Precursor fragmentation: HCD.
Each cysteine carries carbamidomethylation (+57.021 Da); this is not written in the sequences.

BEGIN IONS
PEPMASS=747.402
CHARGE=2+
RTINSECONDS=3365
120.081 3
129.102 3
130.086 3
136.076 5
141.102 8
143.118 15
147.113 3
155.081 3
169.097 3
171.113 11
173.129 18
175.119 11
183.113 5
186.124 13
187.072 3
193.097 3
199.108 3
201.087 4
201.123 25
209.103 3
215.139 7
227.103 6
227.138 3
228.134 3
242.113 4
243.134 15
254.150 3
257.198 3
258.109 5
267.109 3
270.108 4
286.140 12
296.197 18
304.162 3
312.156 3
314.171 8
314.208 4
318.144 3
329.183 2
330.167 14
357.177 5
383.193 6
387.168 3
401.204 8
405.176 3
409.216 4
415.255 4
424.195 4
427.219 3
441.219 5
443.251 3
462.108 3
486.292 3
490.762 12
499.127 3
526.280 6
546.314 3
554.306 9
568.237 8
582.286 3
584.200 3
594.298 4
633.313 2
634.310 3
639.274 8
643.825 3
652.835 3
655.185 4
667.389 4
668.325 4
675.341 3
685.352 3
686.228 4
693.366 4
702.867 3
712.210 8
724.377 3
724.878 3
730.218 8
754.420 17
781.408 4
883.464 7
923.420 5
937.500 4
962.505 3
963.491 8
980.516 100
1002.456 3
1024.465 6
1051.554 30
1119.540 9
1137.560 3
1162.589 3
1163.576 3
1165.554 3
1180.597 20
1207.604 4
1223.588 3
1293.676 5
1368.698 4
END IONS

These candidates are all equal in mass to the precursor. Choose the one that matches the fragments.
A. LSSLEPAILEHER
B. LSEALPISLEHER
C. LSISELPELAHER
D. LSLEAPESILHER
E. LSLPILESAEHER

Select D (LSLEAPESILHER). In terms of matched b and y ions, the counts are 5 for A, 10 for B, 7 for C, 16 for D and 7 for E.

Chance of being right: 0.99
Matched peaks:
  175.119 y1
  304.162 y2
  441.219 y3
  554.306 y4
  667.389 y5
  754.420 y6
  883.464 y7
  980.516 y8
  490.762 y8^2+
  1051.554 y9
  526.280 y9^2+
  1180.597 y10
  1293.676 y11
  201.123 b2
  314.208 b3
  443.251 b4
  424.195 y3-NH3
  962.505 y8-H2O
  963.491 y8-NH3
  1162.589 y10-H2O
  1163.576 y10-NH3
  582.286 y10-NH3^2+
  183.113 b2-H2O
  296.197 b3-H2O
  173.129 a2
  415.255 a4
  141.102 internal AP-CO
  169.097 internal AP
  199.108 internal PE-CO
  201.087 internal EA
  215.139 internal LE-CO
  227.103 internal PE
  243.134 internal LE
  267.109 internal HE
  312.156 internal SLE-H2O
  314.171 internal LEA
  330.167 internal SLE
  401.204 internal SLEA
  427.219 internal PESI